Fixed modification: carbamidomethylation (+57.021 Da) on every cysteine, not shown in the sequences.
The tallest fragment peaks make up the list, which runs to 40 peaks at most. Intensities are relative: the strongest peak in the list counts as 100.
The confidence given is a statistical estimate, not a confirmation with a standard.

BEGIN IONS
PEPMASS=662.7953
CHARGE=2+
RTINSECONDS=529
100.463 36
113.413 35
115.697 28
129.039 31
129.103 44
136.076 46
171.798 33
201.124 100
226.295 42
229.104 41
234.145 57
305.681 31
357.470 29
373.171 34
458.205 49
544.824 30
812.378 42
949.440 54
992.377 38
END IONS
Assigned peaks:
234.15	y(2)+
812.38	y(7)+
949.44	y(8)+
992.38	b(8)+
129.10	y(1)-H2O+
201.12	a(2)+
136.08	Imm-Y
Possible sequences:
1. DIM[Oxidation]HDSNYVSK | fairly confident
Modifications: oxidation on M3 | Share of listed intensity explained: 48% | Cleavages seen: 4 of 10 | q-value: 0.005 | From protein: Platelet-derived growth factor receptor alpha (Pdgfra, P26618) | Species: Mus musculus | Observed mass: 1323.576 Da | Residues the ladder does not order: D1-M3, D5-Y8, S10-K11

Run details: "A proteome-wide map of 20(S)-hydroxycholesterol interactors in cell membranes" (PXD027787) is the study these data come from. The sample analysed here came from Mus musculus. Biotinylated probe pulldowns from NIH3T3 cell lysates; on-bead reduction, alkylation and trypsin digestion; C18 stage-tip desalting; TMT6/TMT10 labelling or label-free; Orbitrap Eclipse with real-time search and Q Exactive HF. Recorded for this sample: strain: NIH3T3; material: cell lysate; extract: biotinylated 20(S)-hydroxycholesterol probe pulldown. The protease here was trypsin. These are HCD spectra.